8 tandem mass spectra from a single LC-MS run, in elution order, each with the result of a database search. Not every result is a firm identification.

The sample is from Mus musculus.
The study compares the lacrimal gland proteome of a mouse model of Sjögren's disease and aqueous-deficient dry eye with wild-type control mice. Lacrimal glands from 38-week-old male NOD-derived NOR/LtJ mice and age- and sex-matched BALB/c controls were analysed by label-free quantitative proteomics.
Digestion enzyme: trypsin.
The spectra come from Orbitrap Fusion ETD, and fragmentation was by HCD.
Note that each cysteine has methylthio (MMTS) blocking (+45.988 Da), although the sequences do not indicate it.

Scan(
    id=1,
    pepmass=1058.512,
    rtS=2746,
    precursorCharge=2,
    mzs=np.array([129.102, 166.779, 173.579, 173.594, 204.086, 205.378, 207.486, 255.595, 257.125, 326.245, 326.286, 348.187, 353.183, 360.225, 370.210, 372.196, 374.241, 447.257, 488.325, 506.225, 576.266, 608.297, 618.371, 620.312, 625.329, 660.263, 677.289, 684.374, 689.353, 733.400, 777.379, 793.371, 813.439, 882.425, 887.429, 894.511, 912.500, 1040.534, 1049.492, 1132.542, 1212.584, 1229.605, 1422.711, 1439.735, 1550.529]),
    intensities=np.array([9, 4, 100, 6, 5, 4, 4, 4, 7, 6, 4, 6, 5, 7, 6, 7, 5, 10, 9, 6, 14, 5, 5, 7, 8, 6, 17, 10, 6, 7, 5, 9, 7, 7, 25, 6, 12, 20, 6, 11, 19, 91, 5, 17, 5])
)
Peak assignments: y1-H2O (129.10) | y3 (348.19) | b4 (506.23) | b6-NH3 (660.26) | b6 (677.29) | y7 (793.37) | b8 (887.43) | parent-H2O++ (1049.49) | y10 (1132.54) | y11-NH3 (1212.58) | y11 (1229.61) | y13-NH3 (1422.71) | y13 (1439.74)
First choice: FDKDGNPLPPLETNTENSK
Reliability: 0.90

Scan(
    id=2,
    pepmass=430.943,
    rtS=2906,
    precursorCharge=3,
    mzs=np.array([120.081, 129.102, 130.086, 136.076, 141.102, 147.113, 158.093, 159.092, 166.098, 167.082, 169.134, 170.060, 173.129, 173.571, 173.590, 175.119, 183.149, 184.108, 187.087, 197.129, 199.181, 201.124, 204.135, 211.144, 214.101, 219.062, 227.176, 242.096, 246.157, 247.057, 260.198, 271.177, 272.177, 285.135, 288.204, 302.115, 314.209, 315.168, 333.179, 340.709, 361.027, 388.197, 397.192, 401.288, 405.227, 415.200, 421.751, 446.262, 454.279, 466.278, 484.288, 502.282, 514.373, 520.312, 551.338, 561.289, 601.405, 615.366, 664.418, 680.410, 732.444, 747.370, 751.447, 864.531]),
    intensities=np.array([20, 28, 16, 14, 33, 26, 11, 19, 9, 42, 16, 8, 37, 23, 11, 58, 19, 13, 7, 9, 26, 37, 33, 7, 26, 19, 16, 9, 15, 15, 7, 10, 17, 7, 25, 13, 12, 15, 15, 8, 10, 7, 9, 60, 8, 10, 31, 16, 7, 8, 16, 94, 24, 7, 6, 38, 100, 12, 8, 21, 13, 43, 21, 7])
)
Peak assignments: y1-H2O (129.10) | y1-NH3 (130.09) | y1 (147.11) | a2 (173.13) | b2 (201.12) | b3 (314.21) | y6++ (340.71) | y4-H2O (466.28) | y4 (484.29) | y6 (680.41) | y7 (751.45) | y8 (864.53)
First choice: LSILIAPVHTVK
Reliability: 0.99

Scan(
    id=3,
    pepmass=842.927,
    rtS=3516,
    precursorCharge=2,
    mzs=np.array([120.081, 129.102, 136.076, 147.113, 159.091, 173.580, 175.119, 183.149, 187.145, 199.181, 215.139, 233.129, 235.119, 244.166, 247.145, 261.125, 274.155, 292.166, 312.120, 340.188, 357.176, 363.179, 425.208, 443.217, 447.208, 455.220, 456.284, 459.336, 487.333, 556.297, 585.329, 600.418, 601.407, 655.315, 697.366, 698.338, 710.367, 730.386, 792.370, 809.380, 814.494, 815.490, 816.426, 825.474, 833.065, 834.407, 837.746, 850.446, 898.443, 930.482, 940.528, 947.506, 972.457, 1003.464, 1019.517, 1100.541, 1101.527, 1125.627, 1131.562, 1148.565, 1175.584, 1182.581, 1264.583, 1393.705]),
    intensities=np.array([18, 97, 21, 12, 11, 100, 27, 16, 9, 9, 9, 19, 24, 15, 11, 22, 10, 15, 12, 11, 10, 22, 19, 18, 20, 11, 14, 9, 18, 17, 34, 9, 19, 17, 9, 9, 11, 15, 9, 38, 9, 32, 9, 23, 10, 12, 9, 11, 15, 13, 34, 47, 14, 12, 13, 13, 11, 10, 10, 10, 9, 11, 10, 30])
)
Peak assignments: immonium Y (136.08) | immonium W (159.09) | b2-H2O (274.16) | b2 (292.17) | int. PIE (340.19) | y3-H2O (357.18) | int. PHQ (363.18) | int. PYW (447.21) | y5 (585.33) | y11++ (697.37) | int. PYWPHQ (809.38) | parent-NH3++ (834.41) | y7 (850.45) | y8-NH3 (930.48) | y8 (947.51) | b8 (1100.54) | y11 (1393.71)
First choice: KYPYWPHQPIENL
Reliability: 0.90

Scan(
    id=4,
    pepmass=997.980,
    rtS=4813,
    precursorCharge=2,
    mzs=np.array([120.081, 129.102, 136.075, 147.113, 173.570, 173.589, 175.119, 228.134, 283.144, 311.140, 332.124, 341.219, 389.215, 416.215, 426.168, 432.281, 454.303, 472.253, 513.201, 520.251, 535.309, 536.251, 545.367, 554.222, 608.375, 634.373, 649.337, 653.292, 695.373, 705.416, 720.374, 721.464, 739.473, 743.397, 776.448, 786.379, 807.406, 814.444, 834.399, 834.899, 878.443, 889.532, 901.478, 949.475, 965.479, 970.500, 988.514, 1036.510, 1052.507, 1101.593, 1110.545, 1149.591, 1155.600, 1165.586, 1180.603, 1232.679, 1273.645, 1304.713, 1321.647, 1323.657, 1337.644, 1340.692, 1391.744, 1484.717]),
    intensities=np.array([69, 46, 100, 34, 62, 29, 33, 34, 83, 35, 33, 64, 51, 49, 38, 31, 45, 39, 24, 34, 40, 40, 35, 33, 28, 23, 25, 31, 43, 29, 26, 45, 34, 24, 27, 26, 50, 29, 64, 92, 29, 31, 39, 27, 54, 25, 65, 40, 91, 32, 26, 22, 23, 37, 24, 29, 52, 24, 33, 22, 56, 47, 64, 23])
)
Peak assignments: y1-H2O (129.10) | y1 (147.11) | y5 (535.31) | y6 (634.37) | y7 (705.42) | y8 (776.45) | y9 (889.53) | y12 (1232.68)
First choice: MESEQSADEVLAAVSTSLK
Reliability: 0.90
Probably mixed in: YFDSFGDLSSASAIM[+15.9949]GNAK, charge 2, m/z 998.95; its peaks: b2 (311.14) | y4 (389.22) | b3 (426.17) | b4 (513.20) | y5 (536.25) | y6 (649.34) | y7 (720.37) | y8 (807.41) | y9 (878.44) | y11 (1052.51) | y12 (1165.59)

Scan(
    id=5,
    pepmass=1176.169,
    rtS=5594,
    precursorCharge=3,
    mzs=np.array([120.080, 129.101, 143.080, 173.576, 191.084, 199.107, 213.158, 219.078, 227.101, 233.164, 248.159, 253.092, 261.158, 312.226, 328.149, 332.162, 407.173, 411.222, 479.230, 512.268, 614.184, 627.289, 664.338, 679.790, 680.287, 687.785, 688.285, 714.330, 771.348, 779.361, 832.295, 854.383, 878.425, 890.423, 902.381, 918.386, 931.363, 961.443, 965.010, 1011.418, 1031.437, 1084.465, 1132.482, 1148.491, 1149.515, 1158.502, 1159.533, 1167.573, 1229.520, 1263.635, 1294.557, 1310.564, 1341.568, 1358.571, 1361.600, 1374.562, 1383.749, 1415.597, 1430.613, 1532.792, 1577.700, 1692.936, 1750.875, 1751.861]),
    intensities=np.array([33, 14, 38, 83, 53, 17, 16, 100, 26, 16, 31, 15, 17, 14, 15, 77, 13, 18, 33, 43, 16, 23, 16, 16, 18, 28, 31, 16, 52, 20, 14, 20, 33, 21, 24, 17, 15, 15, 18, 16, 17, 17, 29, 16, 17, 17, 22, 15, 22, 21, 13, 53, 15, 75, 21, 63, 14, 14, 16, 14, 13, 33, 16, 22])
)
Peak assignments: immonium F (120.08) | y1-H2O (129.10) | a2 (191.08) | b2 (219.08) | y2 (248.16) | int. PET (328.15) | b3 (332.16) | int. FMQ (407.17) | y3 (411.22) | b4 (479.23) | y4 (512.27) | y5 (627.29) | y12++ (679.79) | y12++ M+1 (680.29) | y6 (714.33) | y7 (771.35) | y8 (902.38) | b15++ (918.39) | y9 (1031.44) | y10 (1132.48) | y12 (1358.57)
First choice: SMLFMQWGQIVDHDM[+15.9949]DFAPETEMGSDTYTK
Reliability: 0.60
Alternatives: SMLFM[+15.9949]QWGQIVDHDMDFAPETEMGSDTYTK [0.25]
The fragments leave the site open.

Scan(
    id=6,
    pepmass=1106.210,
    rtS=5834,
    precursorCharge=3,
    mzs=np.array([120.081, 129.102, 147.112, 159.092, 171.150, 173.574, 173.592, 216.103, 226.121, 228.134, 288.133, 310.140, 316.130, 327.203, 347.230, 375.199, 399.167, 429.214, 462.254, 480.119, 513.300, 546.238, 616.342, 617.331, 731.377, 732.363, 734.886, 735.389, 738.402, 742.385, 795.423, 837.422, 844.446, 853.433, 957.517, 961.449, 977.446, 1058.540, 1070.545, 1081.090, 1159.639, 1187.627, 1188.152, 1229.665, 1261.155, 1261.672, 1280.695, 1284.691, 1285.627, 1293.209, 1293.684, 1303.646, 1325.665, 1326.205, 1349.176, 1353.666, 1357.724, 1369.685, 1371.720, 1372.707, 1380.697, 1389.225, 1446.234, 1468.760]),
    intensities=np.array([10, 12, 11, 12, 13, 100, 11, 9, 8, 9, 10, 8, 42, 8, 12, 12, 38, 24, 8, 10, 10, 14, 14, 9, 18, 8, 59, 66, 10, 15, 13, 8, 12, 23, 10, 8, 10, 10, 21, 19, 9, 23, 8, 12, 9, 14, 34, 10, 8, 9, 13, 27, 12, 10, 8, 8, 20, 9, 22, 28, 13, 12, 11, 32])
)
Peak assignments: immonium F (120.08) | y1-H2O (129.10) | y1 (147.11) | immonium W (159.09) | a2 (171.15) | int. PPD (310.14) | b3 (327.20) | y3 (375.20) | int. PWD (399.17) | int. QCSD (480.12) | int. PWDF (546.24) | y5 (616.34) | y6 (731.38) | y13++ (734.89) | y13++ M+1 (735.39) | y7 (844.45) | b9 (961.45) | y10 (1159.64) | b12-H2O (1285.63) | b12 (1303.65) | y12 (1371.72) | y13 (1468.76)
First choice: VVQCSDLGLDKVPWDFPPDTTLLDLQNNK
Reliability: 0.90
Probably mixed in: WELLQQM[+15.9949]NVGTRPINLEPIFQGYIDSLK, charge 3, m/z 1106.91; its peaks: b2 (316.13) | y3 (347.23) | b3 (429.21) | y4 (462.25) | y6 (738.40) | y7 (795.42) | y11 (1280.70)

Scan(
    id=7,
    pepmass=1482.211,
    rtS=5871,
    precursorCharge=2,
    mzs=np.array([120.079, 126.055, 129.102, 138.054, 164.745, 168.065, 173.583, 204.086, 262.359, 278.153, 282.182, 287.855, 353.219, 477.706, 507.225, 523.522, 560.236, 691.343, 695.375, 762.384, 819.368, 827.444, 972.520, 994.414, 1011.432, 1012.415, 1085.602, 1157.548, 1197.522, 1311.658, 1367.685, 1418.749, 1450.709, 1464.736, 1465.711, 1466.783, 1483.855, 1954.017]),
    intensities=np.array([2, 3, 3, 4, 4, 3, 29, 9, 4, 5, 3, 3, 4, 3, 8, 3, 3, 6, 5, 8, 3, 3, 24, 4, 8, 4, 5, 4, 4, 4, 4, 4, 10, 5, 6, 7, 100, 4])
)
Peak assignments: immonium F (120.08) | y1-H2O (129.10) | y2 (278.15) | int. PIA (282.18) | int. PIAA (353.22) | y4 (507.23) | y6 (691.34) | y7 (762.38) | y9 (972.52) | b8 (1011.43) | y10 (1085.60) | b9 (1197.52) | y12-NH3 (1311.66)
First choice: DYLM[+15.9949]STHFWGPVANWGLPIAAINDMK
Reliability: 0.90

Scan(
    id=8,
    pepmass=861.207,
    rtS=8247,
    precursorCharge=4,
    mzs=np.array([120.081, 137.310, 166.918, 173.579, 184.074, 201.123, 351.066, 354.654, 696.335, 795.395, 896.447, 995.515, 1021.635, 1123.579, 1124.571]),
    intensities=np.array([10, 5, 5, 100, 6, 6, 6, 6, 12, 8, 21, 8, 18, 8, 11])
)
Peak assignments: y5 (696.34) | y6 (795.40) | y7 (896.45) | y8 (995.52) | b9 (1021.64) | y9 (1123.58)
First choice: KPLLIEIDVPSTAQENQEITVQVTVETQYR
Reliability: 0.60